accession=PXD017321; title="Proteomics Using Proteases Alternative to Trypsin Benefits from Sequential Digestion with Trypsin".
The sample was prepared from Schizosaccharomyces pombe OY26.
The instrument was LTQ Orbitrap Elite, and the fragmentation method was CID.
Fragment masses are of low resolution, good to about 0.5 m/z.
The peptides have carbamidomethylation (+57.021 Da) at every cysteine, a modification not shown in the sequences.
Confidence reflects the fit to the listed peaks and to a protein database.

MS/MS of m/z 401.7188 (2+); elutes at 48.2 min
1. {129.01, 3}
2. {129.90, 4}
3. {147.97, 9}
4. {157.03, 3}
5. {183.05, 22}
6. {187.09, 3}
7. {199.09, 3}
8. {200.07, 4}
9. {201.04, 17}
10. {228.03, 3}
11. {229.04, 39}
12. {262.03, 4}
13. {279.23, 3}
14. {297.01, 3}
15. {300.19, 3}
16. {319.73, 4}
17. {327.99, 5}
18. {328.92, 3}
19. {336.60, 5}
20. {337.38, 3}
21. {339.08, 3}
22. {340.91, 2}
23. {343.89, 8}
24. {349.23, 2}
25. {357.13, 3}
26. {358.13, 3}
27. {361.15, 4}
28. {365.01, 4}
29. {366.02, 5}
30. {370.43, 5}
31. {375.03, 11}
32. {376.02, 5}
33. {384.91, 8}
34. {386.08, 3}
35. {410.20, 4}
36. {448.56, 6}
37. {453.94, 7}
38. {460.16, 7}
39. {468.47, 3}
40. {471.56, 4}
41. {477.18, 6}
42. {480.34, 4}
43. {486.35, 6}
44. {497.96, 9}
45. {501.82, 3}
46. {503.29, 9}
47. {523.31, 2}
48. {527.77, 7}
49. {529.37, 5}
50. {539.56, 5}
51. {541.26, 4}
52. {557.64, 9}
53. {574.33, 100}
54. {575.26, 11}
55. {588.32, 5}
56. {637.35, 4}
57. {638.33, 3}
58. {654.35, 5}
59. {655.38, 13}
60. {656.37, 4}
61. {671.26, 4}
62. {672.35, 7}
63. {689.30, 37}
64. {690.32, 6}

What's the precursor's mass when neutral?
Neutral mass: 801.423 Da; formula: (m/z − 1.00728) × 2.

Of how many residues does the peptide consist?
The peptide has 7 residues.

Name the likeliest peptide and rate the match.
LDAKINE
Est. probability: 99%
Could also be: n/a

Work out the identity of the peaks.
y(1) (147.97) | a(2) (201.04) | b(2) (229.04) | y(2) (262.03) | b(3) (300.19) | y(3)-H2O (357.13) | y(3)-NH3 (358.13) | y(3) (375.03) | b(4)-H2O (410.20) | y(4) (503.29) | b(5)-H2O (523.31) | b(5) (541.26) | y(5) (574.33) | y(5) 13C (575.26) | b(6)-H2O (637.35) | b(6) (655.38) | b(6) 13C (656.37) | y(6)-H2O (671.26) | y(6) (689.30) | y(6) 13C (690.32)